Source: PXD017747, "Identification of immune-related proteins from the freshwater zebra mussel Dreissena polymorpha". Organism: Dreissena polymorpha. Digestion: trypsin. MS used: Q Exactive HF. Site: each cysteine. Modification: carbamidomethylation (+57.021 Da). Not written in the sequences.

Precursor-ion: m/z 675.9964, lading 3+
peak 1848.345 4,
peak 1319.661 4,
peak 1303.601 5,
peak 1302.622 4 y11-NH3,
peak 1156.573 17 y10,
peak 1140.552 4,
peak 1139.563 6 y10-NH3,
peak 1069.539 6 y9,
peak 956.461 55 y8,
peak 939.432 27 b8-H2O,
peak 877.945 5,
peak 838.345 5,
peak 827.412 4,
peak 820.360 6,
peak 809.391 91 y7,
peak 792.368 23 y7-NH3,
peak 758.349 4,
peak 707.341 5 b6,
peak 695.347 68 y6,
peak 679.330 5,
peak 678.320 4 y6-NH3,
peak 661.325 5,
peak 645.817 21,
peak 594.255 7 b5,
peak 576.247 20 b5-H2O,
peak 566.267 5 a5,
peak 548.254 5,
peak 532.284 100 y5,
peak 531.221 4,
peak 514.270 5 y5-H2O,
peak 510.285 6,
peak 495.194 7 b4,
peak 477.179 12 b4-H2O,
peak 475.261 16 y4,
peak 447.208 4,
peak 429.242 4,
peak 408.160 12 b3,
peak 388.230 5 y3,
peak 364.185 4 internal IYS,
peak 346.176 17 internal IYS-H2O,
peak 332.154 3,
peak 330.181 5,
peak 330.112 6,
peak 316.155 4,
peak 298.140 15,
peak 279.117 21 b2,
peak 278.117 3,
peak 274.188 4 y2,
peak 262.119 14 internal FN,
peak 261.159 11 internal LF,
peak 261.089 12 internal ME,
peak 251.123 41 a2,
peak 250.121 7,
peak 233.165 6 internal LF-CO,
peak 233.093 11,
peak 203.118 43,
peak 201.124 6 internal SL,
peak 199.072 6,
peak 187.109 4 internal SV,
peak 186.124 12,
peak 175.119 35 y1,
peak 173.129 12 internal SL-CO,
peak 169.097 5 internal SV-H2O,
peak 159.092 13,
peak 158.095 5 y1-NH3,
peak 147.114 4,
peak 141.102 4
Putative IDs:
#1 FMESVIYSLFNYGSNVR 0.99
Monoisotopic mass: 2024.9666 Da | Precursor error: +0.4 ppm | Bond coverage: 15 of 16 | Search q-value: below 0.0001